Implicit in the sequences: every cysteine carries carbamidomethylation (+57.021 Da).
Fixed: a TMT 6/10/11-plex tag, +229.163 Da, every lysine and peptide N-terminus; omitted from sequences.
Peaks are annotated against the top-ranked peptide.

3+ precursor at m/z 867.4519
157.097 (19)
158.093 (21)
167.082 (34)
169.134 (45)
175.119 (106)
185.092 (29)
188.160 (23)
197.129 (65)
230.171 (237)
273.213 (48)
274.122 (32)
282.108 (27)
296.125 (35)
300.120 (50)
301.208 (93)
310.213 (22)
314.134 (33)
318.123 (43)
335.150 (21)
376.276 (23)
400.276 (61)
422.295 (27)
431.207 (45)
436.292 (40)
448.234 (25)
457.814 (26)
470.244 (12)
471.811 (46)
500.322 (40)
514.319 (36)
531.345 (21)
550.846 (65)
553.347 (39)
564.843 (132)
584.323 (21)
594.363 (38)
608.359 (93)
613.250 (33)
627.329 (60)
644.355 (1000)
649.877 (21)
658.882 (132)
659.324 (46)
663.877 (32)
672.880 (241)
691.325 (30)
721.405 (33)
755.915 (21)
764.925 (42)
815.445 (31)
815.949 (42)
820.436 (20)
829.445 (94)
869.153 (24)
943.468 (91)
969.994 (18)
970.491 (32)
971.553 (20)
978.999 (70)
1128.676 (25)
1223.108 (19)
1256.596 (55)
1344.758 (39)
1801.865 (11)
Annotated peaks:
175.119 → y1 +R
335.150 → y2 +C
448.234 → y3 +L
644.355 → y5 +PV
943.468 → y8 +PSD
1256.596 → y11 +PSE
301.208 → b1 +A
400.276 → b2 +V
514.319 → b3 +N
436.292 → b4++ +K
471.811 → b5++ +A
500.322 → b6++ +G
1128.676 → b7 +E
564.843 → b7++
608.359 → b8++ +S
1344.758 → b9 +E
672.880 → b9++
721.405 → b10++ +P
764.925 → b11++ +S
829.445 → b12++ +E
978.999 → b15++ +PSD
158.093 → y1-NH3
318.123 → y2-NH3
431.207 → y3-NH3
627.329 → y5-NH3
663.877 → b9-H2O++
755.915 → b11-H2O++
820.436 → b12-H2O++
969.994 → b15-H2O++
970.491 → b15-NH3++
273.213 → a1
157.097 → internal PS-CO
167.082 → internal PS-H2O
169.134 → internal PV-CO
185.092 → internal PS
197.129 → internal PV
274.122 → internal LC
282.108 → internal PSD-H2O
296.125 → internal SEP-H2O
300.120 → internal PSD
310.213 → internal PVL
314.134 → internal SEP
470.244 → internal PVLC
613.250 → internal PSEPSD
230.171 → whole tag
Peptide: AVNKAGESEPSEPSDPVLCR, firm, 99%
Modified residues: only the fixed ones; Chemical formula: C104[13C]8H184N28[15N]2O38S; Calculated mass: 2599.3318 Da; Precursor mass error: +0.8 ppm; Backbone bonds with an ion: 16 of 19; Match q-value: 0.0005; Source protein: Titin (Ttn, A2ASS6); Protein positions: 15848-15867; Protein's organism: Mus musculus; Observed mass: 2599.334 Da; Residues the ladder does not order: P13-D15, P16-V17

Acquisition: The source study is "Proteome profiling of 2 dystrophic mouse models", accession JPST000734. This one is from Mus musculus. Experimental condition: strain: C57BL/6 background; material: tibialis anterior muscle; health: mixed: healthy and Duchenne muscular dystrophy models; multiplexed genotypes: wild type, mdx, mdx52 (3 mice each); fraction: IEF fraction 45. The enzyme used for digestion was trypsin. Instrument: Q Exactive; fragmentation: HCD.